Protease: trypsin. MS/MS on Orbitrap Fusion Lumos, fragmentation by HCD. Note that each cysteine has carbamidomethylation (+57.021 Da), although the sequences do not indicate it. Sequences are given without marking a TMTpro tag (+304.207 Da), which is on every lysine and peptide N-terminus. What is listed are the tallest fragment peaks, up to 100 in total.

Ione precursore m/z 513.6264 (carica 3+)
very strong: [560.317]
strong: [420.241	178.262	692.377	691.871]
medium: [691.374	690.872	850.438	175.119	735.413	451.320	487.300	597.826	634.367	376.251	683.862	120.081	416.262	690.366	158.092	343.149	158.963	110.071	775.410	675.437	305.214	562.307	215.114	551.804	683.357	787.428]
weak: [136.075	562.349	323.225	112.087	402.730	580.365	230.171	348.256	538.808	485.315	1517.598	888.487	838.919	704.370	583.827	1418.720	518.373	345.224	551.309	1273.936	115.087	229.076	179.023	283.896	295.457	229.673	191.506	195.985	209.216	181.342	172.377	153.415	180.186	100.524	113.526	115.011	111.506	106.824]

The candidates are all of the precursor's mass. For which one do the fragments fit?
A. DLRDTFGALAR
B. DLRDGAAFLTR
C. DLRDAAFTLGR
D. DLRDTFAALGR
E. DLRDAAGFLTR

Answer: D

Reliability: 99%
Ion assignments: 112.087 immonium R-NH3, 120.081 immonium F, 158.092 y1-NH3+, 175.119 y1+, 215.114 y2-NH3+, 305.214 whole tag, 345.224 y3+, 402.730 b4++, 416.262 y4+, 420.241 b1+, 487.300 y5+, 551.309 y10-H2O++, 551.804 y10-NH3++, 560.317 y10++, 562.307 b7++, 597.826 b8++, 634.367 y6+, 735.413 y7+, 787.428 b4-NH3+, 850.438 y8+